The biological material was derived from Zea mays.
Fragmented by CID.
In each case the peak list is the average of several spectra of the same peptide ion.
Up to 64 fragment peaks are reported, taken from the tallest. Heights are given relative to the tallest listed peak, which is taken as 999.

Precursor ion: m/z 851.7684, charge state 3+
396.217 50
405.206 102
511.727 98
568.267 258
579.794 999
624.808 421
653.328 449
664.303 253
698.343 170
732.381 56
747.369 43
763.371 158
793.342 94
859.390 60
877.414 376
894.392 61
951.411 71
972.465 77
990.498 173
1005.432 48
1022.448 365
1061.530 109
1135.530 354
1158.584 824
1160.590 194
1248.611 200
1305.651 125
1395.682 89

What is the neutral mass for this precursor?
2552.283 Da, where the mass equals 3 times (m/z − 1.00728).

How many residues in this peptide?
The peptide is 23 residues long.

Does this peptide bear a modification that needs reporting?
Yes. Modification list: deamidation on N18.

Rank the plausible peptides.
LYQMQETGALLFPAINVN(deam)DSVTK (near certain, 98%)

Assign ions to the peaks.
y7 763.37; y8 877.41; y9 990.50; y10 1061.53; y11 1158.58; y11++ 579.79; y12 1305.65; y12++ 653.33; b3 405.21; b5 664.30; b6 793.34; b7 894.39; b8 951.41; b9 1022.45; b10 1135.53; b11 1248.61; b12 1395.68; internal PAIN 396.22